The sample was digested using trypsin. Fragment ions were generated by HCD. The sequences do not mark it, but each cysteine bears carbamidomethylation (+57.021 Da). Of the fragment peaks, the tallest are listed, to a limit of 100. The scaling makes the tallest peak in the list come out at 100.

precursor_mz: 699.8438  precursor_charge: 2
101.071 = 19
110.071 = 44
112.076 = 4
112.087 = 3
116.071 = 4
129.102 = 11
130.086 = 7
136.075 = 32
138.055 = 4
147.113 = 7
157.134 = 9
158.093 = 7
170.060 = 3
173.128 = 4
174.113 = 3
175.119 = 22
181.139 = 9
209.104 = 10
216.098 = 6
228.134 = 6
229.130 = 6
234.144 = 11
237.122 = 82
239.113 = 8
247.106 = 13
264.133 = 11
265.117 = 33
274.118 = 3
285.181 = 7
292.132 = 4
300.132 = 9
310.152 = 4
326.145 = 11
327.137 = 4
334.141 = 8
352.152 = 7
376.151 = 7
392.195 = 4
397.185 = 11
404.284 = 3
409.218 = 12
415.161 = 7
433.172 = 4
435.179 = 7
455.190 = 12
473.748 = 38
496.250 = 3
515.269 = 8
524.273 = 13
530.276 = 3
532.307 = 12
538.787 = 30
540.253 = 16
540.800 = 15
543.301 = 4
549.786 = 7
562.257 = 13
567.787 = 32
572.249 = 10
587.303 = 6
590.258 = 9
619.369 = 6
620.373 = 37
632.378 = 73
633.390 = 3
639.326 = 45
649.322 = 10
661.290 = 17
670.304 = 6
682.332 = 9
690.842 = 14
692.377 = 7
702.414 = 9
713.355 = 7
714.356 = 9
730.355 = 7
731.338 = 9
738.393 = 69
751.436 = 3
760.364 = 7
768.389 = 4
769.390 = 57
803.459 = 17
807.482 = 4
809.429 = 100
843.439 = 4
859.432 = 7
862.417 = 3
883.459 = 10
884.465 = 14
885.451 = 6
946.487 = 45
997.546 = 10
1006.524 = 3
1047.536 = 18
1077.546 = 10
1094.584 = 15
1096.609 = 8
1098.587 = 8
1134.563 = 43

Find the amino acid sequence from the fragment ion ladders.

Precursor m/z 699.8438 at 2+ works out to 1397.673 Da neutral mass.

y ions: C-terminus first, starting mass water plus a proton (19.018):
y1 175.119: +156.101 = R
y3 409.218: +234.099 = a mass that would fit A + Y, or F + S, or H + P
y4 540.253: +131.035 = M
y5 639.326: +99.073 = V
y6 738.393: +99.067 = V
y7 809.429: +71.036 = A
y8 946.487: +137.058 = H
y9 1047.536: +101.049 = T
y10 1134.563: +87.027 = S
From the last y ion to the intact peptide (MH+): 264.12 = a mass that would fit T + Y

Beginning at a proton (1.007), read the b ions from the N-terminus:
b2 265.117: +264.110 = a mass that would fit T + Y
b3 352.152: +87.035 = S
b5 590.258: +238.106 = a mass that would fit H + T
b6 661.290: +71.032 = A
b7 760.364: +99.074 = V
b8 859.432: +99.068 = V

Partial sequence: <gap 264.110>STHAVVM<gap 234.099>R.

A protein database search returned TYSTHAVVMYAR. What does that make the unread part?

The gap of 264.110 is TY, calculated 264.111.
The gap of 234.099 is YA, calculated 234.100.
Calculated mass 1397.676 Da; observed 1397.673 Da.

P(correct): 0.99
Peak annotations: 175.119 = y1, 409.218 = y3, 540.253 = y4, 639.326 = y5, 738.393 = y6, 809.429 = y7, 946.487 = y8, 473.748 = y8^2, 1047.536 = y9, 524.273 = y9^2, 1134.563 = y10, 567.787 = y10^2, 649.322 = y11^2, 265.117 = b2, 352.152 = b3, 590.258 = b5, 661.290 = b6, 760.364 = b7, 859.432 = b8, 158.093 = y1-NH3, 229.130 = y2-NH3, 392.195 = y3-NH3, 515.269 = y9-H2O^2, 247.106 = b2-H2O, 334.141 = b3-H2O, 435.179 = b4-H2O, 572.249 = b5-H2O, 237.122 = a2, 562.257 = a5, 690.842 = p-H2O^2, 209.104 = internal-HA, 239.113 = internal-TH, 310.152 = internal-THA, 326.145 = internal-STH, 397.185 = internal-STHA, 110.071 = immonium H, 112.087 = immonium R-NH3, 136.075 = immonium Y